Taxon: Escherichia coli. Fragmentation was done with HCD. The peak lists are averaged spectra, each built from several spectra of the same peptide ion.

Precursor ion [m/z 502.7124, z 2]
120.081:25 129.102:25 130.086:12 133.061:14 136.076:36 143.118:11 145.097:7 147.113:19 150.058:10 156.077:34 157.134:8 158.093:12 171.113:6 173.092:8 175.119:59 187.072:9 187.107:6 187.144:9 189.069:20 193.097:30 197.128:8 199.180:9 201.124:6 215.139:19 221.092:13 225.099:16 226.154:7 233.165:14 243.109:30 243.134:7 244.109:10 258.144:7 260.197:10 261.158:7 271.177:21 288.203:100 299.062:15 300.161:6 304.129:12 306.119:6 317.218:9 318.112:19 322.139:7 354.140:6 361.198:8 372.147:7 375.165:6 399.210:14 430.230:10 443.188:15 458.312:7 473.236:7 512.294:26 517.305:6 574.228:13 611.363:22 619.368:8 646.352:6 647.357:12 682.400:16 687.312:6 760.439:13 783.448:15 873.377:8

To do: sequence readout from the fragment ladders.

In neutral form, the 2+ precursor at m/z 502.7124 has a mass of 1003.410 Da.

We read the y series from the C-terminus, starting from water plus a proton (19.018):
y1 156.077: +137.059 = H
y2 243.109: +87.032 = S
y3 372.147: +129.038 = E
y4 443.188: +71.041 = A
y5 574.228: +131.040 = M
y6 687.312: +113.084 = L/I
y 873.377: +186.065 = a gap that fits W, or A + D, or E + G (order open)
MH+ minus the last y ion: 131.04 = M

b ladder, starting at 1.007 for a proton, read from the N-terminus:
b2 189.069: +188.062 = a gap that fits G + M, or S + T (order open)
b3 318.112: +129.043 = E

Joining the ladders at b 189.069 and y 873.377: 57.02 = G

The matched sequence, MGELMAESH, has a theoretical mass of 1003.410 Da. The ladders do not distinguish L from I.

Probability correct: 99%
Marked peaks:
156.077 y1
189.069 b2
225.099 y2-H2O
243.109 y2
244.109 y2+i
318.112 b3
354.140 y3-H2O
372.147 y3
443.188 y4
574.228 y5
687.312 y6
873.377 y8